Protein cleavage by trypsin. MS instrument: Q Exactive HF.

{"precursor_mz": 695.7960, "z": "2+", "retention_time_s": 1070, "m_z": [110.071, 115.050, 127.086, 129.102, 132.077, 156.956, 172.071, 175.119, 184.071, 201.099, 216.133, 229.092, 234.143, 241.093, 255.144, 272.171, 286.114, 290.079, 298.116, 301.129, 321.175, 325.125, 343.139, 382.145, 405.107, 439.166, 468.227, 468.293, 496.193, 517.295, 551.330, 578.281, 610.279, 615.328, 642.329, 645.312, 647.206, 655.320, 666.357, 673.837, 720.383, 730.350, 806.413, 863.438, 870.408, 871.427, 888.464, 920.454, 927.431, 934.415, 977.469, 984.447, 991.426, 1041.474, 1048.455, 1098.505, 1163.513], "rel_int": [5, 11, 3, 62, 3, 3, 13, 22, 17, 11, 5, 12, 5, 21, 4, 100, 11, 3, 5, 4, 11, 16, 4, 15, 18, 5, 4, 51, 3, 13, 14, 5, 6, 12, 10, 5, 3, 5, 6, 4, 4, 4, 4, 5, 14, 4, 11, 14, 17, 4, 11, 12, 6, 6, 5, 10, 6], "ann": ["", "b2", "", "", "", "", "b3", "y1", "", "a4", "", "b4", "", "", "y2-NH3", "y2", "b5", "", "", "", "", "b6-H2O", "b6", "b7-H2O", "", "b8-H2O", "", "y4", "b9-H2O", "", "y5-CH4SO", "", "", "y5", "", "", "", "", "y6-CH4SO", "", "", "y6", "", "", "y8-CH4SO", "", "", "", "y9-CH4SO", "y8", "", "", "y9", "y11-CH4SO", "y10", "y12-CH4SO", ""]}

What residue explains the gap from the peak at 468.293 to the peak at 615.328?
The two peaks differ by 147.035; this matches methionine (M) with oxidation, residue mass 147.035.

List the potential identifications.
GGGGGGGGGM[Oxidation]DM[Oxidation]PVPR - 0.99

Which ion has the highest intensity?
The ion at m/z 272.171 is y2, corresponding to the last 2 residues (PR), charge 1+.

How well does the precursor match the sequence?
From the calculated m/z, 695.7955, an error of +0.7 ppm follows.